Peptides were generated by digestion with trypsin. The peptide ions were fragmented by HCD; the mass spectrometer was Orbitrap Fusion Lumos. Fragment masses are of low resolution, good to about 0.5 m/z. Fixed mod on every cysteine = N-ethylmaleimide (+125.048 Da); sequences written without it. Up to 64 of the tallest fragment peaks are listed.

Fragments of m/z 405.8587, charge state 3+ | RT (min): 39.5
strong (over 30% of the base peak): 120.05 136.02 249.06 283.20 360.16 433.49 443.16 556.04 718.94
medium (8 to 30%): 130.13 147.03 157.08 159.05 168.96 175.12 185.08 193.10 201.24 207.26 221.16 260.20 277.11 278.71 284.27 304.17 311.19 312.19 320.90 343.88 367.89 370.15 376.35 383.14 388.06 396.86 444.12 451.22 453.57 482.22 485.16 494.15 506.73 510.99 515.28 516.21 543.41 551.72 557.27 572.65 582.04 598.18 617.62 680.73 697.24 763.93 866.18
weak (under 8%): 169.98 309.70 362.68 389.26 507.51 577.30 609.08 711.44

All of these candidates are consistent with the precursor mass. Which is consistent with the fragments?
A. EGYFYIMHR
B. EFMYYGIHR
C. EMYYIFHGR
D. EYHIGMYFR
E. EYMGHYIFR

A; EGYFYIMHR.

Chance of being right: 99%
Assigned peaks: 136.02 [Imm-Y] | 120.05 [Imm-F] | 443.16 [y3] | 556.04 [y4] | 360.16 [y5(2+)] | 433.49 [y6(2+)] | 249.06 [b4(2+)] | 312.19 [y2] | 157.08 [y1-H2O or y2(2+)] | 175.12 [y1] | 278.71 [y4(2+)] | 168.96 [b2-H2O] | 515.28 [y7(2+)] | 159.05 [a2] | 444.12 [y3 iso1]